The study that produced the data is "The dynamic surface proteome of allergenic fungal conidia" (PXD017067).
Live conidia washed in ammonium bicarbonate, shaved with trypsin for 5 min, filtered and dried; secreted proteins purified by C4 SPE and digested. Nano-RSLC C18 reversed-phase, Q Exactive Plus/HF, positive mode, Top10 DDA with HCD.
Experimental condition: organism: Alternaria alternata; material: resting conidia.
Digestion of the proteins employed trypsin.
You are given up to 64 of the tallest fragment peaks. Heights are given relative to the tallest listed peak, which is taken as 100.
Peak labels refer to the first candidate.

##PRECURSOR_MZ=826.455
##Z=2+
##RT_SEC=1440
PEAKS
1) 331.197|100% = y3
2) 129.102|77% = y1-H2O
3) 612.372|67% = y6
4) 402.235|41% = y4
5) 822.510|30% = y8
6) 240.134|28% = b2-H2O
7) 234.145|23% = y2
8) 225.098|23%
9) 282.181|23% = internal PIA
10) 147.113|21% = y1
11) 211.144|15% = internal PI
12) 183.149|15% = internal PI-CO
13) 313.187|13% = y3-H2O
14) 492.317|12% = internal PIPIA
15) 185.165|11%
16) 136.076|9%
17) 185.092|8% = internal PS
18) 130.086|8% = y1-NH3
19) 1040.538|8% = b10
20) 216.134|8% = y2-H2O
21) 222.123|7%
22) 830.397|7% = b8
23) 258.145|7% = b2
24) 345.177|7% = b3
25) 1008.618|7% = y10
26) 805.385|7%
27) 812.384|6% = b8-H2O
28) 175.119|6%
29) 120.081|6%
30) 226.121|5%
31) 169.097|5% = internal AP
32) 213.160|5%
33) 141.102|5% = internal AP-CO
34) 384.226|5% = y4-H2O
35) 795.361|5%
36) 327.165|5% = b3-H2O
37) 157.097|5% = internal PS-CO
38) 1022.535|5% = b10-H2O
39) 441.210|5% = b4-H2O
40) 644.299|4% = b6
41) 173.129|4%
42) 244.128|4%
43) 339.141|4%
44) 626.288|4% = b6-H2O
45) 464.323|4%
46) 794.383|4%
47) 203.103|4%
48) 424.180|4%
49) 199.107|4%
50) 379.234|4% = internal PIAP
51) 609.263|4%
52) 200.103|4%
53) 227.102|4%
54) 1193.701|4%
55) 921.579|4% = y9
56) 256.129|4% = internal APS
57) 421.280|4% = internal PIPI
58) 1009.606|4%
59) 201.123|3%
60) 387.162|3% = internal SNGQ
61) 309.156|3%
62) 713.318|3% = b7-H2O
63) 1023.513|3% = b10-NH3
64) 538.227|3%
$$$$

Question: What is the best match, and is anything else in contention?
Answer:
1) EKSNGQSVPIPIAPSK, probability 0.99

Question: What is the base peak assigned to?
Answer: The ion y3 gives the peak at m/z 331.197; it corresponds to the last 3 residues (PSK), charge 1+.

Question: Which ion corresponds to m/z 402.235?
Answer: m/z 402.235 corresponds to y4, i.e. the last 4 residues (APSK), charge 1+.

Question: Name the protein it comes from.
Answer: Ribosomal protein L24 (AA0117_g412, A0A177DU06, Alternaria alternata), residues 88 to 103.

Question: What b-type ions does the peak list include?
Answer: b2, b3, b6, b8 and b10.